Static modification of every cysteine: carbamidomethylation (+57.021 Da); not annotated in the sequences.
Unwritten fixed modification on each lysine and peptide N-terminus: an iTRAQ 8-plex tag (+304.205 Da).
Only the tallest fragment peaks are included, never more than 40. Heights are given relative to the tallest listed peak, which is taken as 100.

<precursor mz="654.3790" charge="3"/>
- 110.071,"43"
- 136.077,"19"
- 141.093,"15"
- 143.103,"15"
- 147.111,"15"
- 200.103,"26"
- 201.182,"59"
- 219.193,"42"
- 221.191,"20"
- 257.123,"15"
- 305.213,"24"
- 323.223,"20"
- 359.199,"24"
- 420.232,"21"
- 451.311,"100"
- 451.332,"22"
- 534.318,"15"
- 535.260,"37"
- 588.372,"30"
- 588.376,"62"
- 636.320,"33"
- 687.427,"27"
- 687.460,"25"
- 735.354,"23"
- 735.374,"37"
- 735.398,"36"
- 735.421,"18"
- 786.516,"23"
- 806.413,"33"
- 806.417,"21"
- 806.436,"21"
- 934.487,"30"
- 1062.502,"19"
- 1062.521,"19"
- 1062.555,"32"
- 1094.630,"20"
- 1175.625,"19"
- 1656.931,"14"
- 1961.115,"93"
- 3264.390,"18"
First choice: DDTVAQQIVVHK
Certainty: 99%
Could also be: nothing close
Chemical formula: C72[13C]14H145N23[15N]2O26; Calculated monoisotopic mass: 1960.1203 Da; Precursor error: -2.6 ppm; Intensity explained: 47%; Backbone bonds with an ion: 10 of 11; Source protein: ATP-dependent 6-phosphofructokinase (PFK, A0A445CFH7); Position in protein: 52-63; Measured neutral mass: 1960.115 Da
What each peak is:
- y1, 451.311
- y2, 588.376
- y4, 786.516
- b1, 420.232
- b2, 535.260
- b3, 636.320
- b4, 735.374
- b5, 806.417
- b6, 934.487
- b7, 1062.521
- b8, 1175.625
- precursor, 1961.115
- imm. H, 110.071
- cleaved tag, 305.213

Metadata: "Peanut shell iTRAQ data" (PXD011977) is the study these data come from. Source organism: Arachis hypogaea. iTRAQ-labelled peptides pooled, fractionated by high-pH (pH 9.8) reversed-phase HPLC on a Prominence system, fractions analysed on a TripleTOF 5600. Sample conditions: run type: fraction series; material: shell; extract: high-pH reversed-phase peptide fraction; itraq channels: mixed treatment conditions. The sample was digested using trypsin. Measurements were performed with TripleTOF 5600 as the instrument.